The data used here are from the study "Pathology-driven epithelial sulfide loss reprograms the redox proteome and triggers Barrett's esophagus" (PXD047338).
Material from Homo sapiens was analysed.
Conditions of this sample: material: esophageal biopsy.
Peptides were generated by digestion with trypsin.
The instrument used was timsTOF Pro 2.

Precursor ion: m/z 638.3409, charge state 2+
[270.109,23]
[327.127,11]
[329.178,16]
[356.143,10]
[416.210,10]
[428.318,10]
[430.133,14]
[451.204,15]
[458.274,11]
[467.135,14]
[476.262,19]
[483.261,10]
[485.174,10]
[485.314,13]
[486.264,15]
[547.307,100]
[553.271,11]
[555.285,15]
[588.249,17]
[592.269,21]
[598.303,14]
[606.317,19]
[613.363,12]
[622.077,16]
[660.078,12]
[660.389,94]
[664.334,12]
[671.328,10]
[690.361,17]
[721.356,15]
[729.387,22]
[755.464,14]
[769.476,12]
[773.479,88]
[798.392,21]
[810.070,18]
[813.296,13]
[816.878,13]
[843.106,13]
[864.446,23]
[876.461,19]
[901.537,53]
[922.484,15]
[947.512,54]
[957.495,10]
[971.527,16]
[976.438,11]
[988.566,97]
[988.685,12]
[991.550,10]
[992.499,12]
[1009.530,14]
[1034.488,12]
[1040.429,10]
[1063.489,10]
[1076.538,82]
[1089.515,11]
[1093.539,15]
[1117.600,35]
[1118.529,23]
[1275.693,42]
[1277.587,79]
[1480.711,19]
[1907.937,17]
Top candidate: ASESQILSIAEK (near certain, 99%)
Formula: C54H94N14O21
Bond coverage: 6 of 11
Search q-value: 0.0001
From protein: Transport and Golgi organization protein 1 homolog (MIA3, Q5JRA6)
Protein positions: 981-992
Stretches of unproven order: A1-S2, S8-K12
Assigned peaks: b3-H2O (270.109); y3-H2O (329.178); y5 (547.307); y6 (660.389); b7 (729.387); y7-H2O (755.464); y7 (773.479); b8-H2O (798.392); y8 (901.537); y9-NH3 (971.527); y9 (988.566); y10 (1117.600)